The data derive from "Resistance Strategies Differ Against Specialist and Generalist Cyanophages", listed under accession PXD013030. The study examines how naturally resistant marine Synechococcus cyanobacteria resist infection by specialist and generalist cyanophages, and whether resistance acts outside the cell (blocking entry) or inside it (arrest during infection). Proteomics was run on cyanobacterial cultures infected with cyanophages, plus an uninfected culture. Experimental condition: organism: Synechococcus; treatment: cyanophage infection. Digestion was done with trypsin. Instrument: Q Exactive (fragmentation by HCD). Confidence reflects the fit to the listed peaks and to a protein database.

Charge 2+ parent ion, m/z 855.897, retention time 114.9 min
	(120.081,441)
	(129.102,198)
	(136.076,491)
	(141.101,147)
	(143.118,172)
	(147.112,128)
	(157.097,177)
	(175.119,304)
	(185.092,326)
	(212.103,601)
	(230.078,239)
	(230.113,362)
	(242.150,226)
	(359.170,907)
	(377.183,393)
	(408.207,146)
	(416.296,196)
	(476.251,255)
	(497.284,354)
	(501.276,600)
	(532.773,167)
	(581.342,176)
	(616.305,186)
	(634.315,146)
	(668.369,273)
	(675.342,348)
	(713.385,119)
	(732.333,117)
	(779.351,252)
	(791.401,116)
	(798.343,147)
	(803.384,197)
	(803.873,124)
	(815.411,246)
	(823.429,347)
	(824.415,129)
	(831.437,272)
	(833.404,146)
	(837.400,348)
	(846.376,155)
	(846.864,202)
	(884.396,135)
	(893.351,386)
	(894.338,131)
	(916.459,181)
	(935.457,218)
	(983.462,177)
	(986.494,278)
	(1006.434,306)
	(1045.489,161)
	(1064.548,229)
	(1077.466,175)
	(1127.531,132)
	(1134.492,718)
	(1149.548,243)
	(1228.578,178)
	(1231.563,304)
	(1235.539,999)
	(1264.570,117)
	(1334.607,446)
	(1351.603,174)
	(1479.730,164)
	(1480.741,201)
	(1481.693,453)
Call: [Carbamidomethyl]-ATFVTGAINSEDDADK
Match confidence: fair
Measured neutral mass: 1709.779 Da
Fragment annotation: 1235.539 (y12), 359.170 (b3-H2O), 1134.492 (y11), 212.103 (b2-H2O), 1334.607 (y13), 120.081 (Imm-F), 377.183 (b3), 893.351 (y8), 230.113 (b2), 1006.434 (y9), 476.251 (b4), 242.150 (GAI internal), 129.102 (y1-H2O), 616.305 (b6-H2O), 1077.466 (y10), 634.315 (b6), 147.112 (y1), 732.333 (y14-H2O(2+))